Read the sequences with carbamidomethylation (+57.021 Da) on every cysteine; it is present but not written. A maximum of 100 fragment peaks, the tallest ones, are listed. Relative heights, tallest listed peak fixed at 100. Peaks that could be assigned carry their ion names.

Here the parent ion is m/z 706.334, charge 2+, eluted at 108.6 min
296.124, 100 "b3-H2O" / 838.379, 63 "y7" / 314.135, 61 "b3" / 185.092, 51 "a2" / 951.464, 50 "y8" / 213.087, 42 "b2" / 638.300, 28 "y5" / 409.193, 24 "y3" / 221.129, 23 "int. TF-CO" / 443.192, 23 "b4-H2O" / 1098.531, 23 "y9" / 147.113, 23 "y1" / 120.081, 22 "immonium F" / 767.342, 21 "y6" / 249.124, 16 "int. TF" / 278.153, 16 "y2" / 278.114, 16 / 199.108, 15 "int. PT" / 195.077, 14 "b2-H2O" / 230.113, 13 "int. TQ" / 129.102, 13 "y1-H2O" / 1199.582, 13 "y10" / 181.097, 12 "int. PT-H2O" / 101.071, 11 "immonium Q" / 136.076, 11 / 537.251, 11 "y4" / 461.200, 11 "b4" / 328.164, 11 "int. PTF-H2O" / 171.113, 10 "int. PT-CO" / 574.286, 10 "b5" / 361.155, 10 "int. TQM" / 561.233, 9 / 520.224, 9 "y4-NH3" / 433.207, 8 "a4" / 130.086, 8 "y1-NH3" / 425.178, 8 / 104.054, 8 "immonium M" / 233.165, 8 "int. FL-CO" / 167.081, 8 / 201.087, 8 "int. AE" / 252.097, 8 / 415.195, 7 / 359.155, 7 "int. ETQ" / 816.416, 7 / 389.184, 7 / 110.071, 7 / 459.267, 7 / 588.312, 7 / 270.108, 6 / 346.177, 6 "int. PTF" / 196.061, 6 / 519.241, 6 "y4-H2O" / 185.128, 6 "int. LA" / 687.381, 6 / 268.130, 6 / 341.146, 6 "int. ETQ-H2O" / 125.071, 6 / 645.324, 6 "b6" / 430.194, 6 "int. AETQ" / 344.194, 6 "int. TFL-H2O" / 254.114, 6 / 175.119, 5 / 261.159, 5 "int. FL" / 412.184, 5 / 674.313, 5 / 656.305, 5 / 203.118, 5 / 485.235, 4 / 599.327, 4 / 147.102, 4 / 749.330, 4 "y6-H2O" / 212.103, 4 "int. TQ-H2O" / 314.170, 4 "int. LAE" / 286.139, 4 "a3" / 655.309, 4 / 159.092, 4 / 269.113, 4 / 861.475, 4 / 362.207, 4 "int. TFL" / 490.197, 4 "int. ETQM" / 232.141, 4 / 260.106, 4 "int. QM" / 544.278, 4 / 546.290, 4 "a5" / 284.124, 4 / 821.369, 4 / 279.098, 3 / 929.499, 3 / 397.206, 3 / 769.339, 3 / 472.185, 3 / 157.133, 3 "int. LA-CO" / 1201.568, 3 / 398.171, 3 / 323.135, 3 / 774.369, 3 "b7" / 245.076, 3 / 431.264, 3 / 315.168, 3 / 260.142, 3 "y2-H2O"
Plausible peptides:
  DPTFLAETQMMK (high, 99%)
PTMs: none; Formula: C61H98N14O20S2; Species: Chlamydomonas reinhardtii; Order taken from the database: D1-P2

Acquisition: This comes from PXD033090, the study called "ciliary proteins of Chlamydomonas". In terms of species, the sample is from Chlamydomonas reinhardtii. Experimental condition: strain: 21gr (CC-1690, mt+); genotype: wild type; material: cilia. Proteins were digested with trypsin. The fragmentation method was HCD, and the measurements were made on Q Exactive HF.